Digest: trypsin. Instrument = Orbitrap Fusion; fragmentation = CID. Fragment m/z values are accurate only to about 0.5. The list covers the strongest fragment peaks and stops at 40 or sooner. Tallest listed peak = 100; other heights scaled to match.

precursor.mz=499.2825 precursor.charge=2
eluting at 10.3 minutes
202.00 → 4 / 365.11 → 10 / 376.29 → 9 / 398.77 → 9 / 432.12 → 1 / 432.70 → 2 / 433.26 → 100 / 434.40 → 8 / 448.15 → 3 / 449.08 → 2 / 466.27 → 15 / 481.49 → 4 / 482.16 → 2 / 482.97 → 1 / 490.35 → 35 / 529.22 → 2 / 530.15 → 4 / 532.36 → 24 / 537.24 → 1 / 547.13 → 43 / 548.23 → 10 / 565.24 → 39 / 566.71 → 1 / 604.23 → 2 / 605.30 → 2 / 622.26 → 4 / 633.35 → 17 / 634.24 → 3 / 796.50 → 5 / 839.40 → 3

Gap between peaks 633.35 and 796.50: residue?
The difference is 163.15, which corresponds to tyrosine (Y), residue mass 163.06.

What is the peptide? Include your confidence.
#1 SNYTVGK(tmt) [high]

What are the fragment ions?
b2 202.00
b3 365.11
y1 376.29
y5 2+ 398.77
y2 433.26
y2 isotope 434.40
b4-H2O 448.15
b4 466.27
prec-H2O 2+ 490.35
y3 532.36
b5 565.24
b6-H2O 604.23
b6 622.26
y4 633.35
y4 isotope 634.24
y5 796.50